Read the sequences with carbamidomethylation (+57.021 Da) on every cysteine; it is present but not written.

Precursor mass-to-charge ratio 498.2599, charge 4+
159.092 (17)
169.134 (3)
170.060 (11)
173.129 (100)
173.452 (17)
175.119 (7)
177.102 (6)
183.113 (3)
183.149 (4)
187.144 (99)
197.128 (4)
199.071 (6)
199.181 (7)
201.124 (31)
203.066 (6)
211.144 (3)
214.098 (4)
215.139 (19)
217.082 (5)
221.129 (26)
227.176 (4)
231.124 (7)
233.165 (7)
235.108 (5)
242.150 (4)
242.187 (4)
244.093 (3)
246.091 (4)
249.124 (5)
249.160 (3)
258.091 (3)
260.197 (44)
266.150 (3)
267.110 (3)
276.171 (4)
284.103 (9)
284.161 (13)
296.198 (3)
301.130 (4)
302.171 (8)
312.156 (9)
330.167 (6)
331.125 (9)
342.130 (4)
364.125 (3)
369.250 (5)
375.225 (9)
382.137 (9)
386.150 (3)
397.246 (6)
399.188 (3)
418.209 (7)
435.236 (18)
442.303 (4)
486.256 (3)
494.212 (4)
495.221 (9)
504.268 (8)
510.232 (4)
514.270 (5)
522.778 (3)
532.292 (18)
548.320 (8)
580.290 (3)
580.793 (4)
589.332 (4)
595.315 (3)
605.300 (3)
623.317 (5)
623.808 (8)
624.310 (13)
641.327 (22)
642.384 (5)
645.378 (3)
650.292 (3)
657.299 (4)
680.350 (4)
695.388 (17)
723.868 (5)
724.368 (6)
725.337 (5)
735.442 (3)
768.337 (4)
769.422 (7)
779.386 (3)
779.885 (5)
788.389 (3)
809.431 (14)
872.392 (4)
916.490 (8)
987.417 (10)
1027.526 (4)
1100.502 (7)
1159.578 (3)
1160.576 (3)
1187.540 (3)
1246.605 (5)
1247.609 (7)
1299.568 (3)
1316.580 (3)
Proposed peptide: TISLESLSDQFKHEDLK 99%
Mods: none; Molecular formula: C87H140N22O31; Precursor mass error: +2.5 ppm; Intensity explained: 42%; Cleavages seen: 14 of 16; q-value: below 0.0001; Taxon: Fusobacterium nucleatum; Order not fixed by the main ion series: T1-I2, L16-K17
Ion assignments:
260.197,y2
375.225,y3
504.268,y4
641.327,y5
769.422,y6
916.490,y7
522.778,y8 2+
1159.578,y9
580.290,y9 2+
1246.605,y10
623.808,y10 2+
680.350,y11 2+
723.868,y12 2+
788.389,y13 2+
215.139,b2
302.171,b3
242.187,y2-H2O
486.256,y4-H2O
623.317,y5-H2O
1027.526,y8-NH3
514.270,y8-NH3 2+
779.386,y13-H2O 2+
197.128,b2-H2O
284.161,b3-H2O
397.246,b4-H2O
187.144,a2
312.156,int. SLE-H2O
330.167,int. SLE
331.125,int. SDQ
364.125,int. HED-H2O
382.137,int. HED
495.221,int. HEDL
510.232,int. KHED
580.793,y9 2+ isotope
724.368,y12 2+ isotope
779.885,y13-H2O 2+ isotope
1160.576,y9 isotope
1247.609,y10 isotope

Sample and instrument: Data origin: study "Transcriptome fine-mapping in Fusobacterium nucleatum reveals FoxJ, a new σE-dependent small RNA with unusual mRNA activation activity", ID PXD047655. Origin (species): Fusobacterium nucleatum subsp. nucleatum ATCC 23726. Digest: trypsin. Acquisition: HCD on Orbitrap Fusion.